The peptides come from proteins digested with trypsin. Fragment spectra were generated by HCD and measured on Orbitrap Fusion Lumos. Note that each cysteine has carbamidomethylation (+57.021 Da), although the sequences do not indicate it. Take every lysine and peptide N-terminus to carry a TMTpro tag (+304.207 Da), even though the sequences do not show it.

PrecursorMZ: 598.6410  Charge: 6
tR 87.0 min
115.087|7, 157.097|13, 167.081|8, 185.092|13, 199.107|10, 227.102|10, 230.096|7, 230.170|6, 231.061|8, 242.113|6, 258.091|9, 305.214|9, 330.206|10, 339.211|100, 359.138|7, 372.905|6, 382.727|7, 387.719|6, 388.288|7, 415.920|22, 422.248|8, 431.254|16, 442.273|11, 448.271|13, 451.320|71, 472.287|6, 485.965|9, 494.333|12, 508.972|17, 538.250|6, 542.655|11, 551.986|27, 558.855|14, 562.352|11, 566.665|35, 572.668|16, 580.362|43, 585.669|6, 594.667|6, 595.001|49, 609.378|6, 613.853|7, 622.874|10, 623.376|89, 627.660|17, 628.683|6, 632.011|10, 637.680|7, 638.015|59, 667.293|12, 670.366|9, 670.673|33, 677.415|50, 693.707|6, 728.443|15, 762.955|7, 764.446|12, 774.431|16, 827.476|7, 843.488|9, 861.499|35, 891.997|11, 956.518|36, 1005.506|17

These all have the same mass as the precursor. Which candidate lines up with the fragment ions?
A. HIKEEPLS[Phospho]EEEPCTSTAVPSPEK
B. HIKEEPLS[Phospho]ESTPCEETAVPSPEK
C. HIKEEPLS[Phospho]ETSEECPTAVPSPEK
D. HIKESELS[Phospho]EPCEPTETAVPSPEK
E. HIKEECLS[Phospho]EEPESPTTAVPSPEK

A

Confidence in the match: 99%
Peaks accounted for: 157.097 int PS-CO, 167.081 int PS-H2O, 185.092 int PS, 199.107 int EP-CO, 227.102 int EP, 230.096 int PC-CO, 258.091 int PC, 305.214 whole tag, 330.206 y3-H2O++, 339.211 y3++, 359.138 int PCT, 372.905 b4+++, 382.727 y4++, 415.920 b5+++, 422.248 y5-H2O++, 431.254 y5++, 442.273 b1+, 448.271 b6+++, 451.320 y1+, 485.965 b7+++, 494.333 b3++, 558.855 b4++, 562.352 y2-H2O+, 580.362 y2+, 623.376 b5++, 627.660 b10+++, 670.673 b11+++, 677.415 y3+, 728.443 b7++, 762.955 b8-H3PO4++, 764.446 y4+, 827.476 b9-H3PO4++, 843.488 y5-H2O+, 861.499 y5+, 891.997 b10-H3PO4++, 956.518 b11-H3PO4++, 1005.506 b11++